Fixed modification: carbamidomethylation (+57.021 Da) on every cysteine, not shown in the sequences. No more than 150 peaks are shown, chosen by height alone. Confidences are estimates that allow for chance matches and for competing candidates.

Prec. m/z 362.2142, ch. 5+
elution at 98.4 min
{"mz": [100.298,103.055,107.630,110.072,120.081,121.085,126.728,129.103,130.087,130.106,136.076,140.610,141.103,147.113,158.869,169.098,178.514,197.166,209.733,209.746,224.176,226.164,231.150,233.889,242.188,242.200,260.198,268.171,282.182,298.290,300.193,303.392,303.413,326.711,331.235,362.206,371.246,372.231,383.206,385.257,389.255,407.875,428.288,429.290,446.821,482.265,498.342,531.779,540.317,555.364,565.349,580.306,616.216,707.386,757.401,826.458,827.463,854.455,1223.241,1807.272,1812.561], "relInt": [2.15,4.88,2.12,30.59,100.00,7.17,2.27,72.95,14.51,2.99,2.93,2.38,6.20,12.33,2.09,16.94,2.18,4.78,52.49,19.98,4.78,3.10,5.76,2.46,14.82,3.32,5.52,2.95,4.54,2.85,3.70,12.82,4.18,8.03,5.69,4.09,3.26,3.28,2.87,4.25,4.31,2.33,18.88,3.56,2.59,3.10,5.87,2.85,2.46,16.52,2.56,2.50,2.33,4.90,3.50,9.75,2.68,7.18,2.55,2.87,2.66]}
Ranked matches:
1) KLFPERLPNFHPALK (prob. 99%)
PTMs: none
Error: +2.3 ppm
Intensity explained: 62%
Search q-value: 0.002
Taxon: Drosophila melanogaster
Neutral mass: 1806.035 Da
Order not fixed by the main ion series: K1-L2, P4-P8, N9-F10
Peak identities: [(147.113, "y(1)"), (260.198, "y(2)"), (331.235, "y(3)"), (428.288, "y(4)"), (565.349, "y(5)"), (826.458, "y(7)"), (242.188, "b(2)"), (389.255, "b(3)"), (129.103, "y(1)-H2O"), (130.087, "y(1)-NH3"), (224.176, "b(2)-H2O"), (371.246, "b(3)-H2O"), (372.231, "b(3)-NH3"), (141.103, "internal-PA-CO"), (169.098, "internal-PA"), (282.182, "internal-PAL"), (383.206, "internal-PER"), (707.386, "internal-PERLPN"), (110.072, "immonium H"), (120.081, "immonium F"), (121.085, "immonium F M+1"), (130.106, "y(1)-H2O M+1"), (429.290, "y(4) M+1"), (827.463, "y(7) M+1")]

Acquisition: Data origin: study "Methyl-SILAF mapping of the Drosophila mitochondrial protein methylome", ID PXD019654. The biological material was derived from Drosophila melanogaster. Protein digestion was performed with trypsin. Which fragmentation method? HCD.